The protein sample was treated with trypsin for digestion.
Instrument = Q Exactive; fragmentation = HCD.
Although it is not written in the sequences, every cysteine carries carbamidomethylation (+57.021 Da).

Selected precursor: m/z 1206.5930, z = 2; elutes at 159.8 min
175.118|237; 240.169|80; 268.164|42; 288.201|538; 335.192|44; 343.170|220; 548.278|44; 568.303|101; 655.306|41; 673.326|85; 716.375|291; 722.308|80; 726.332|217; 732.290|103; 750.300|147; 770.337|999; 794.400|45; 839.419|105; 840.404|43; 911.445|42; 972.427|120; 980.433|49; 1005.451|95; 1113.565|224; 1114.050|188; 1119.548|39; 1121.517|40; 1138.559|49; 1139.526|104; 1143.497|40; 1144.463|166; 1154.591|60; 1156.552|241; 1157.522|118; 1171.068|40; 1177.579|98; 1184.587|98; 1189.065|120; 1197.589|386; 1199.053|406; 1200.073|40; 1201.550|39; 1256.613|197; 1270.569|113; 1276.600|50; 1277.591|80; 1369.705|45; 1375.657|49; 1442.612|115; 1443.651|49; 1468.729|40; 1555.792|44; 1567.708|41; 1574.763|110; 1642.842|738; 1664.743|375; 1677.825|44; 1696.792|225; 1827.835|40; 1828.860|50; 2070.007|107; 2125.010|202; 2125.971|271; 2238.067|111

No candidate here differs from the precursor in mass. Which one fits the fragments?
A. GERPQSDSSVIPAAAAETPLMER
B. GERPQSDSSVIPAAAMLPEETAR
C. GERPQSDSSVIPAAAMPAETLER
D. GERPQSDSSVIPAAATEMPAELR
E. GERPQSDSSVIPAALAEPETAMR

GERPQSDSSVIPAAATEMPAELR, labeled D. Number of matched b and y ions: 14 for A, 13 for B, 13 for C, 18 for D and 13 for E.

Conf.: near certain, 99%
Ion assignments:
m/z 175.118: y1
m/z 288.201: y2
m/z 716.375: y6
m/z 1256.613: y12
m/z 1369.705: y13
m/z 1555.792: y15
m/z 1642.842: y16
m/z 2070.007: y20
m/z 1113.565: y21++
m/z 343.170: b3
m/z 655.306: b6
m/z 770.337: b7
m/z 1156.552: b11
m/z 1696.792: b17
m/z 1827.835: b18
m/z 2125.010: b21
m/z 2238.067: b22
m/z 1119.548: b22++
m/z 568.303: y5-NH3
m/z 1138.559: b11-H2O
m/z 1139.526: b11-NH3
m/z 840.404: b17-NH3++
m/z 1197.589: prec-H2O++